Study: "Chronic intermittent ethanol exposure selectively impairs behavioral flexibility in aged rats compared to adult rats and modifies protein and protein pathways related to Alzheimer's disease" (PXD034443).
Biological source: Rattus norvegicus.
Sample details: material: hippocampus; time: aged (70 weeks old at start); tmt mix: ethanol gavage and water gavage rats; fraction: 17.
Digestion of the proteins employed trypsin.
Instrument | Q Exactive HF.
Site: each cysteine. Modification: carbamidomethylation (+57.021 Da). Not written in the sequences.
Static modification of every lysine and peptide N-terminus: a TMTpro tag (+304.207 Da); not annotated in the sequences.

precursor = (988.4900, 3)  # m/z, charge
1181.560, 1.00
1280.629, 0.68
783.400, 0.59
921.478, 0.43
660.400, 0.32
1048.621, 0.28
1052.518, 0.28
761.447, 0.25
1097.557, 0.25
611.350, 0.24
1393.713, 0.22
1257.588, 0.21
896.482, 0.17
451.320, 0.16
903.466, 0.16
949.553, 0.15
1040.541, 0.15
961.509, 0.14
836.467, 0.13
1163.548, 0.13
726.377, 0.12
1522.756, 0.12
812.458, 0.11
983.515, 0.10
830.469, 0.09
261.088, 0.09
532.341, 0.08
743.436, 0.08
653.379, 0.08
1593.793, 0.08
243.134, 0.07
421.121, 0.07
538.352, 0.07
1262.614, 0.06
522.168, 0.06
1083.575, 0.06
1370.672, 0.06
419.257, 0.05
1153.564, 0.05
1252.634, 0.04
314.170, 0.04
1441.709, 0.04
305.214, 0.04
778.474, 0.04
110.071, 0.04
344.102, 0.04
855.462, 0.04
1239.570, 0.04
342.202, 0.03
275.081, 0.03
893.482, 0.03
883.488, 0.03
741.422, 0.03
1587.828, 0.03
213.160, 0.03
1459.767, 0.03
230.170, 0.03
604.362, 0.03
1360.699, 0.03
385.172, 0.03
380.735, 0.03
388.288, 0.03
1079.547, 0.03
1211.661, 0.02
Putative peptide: NLQTCMEVLEALCGGSLGDCK
Reliability: confident, 99%
Other candidates: nothing close
Chemical formula: C110[13C]14H209N29[15N]4O41S4 | Calculated mass: 2962.4518 Da | Precursor error: -1.2 ppm | Observed mass: 2962.448 Da
Assignments:
213.160 → VL internal
243.134 → LE internal
261.088 → ME internal
275.081 → CGG internal
305.214 → intact tag
314.170 → LEA internal
342.202 → EVL internal
419.257 → b1
421.121 → CME internal
451.320 → y1
522.168 → TCME internal
532.341 → b2
611.350 → y2
660.400 → b3
726.377 → y3
743.436 → b4-H2O
761.447 → b4
783.400 → y4
893.482 → a5
896.482 → y5
903.466 → b5-H2O
921.478 → b5
983.515 → y6
1040.541 → y7
1052.518 → b6
1079.547 → y8-H2O
1097.557 → y8
1153.564 → a7
1163.548 → b7-H2O
1181.560 → b7
1239.570 → y9-H2O
1252.634 → a8
1257.588 → y9
1262.614 → b8-H2O
1280.629 → b8
1370.672 → y10
1393.713 → b9
1441.709 → y11
1522.756 → b10
1593.793 → b11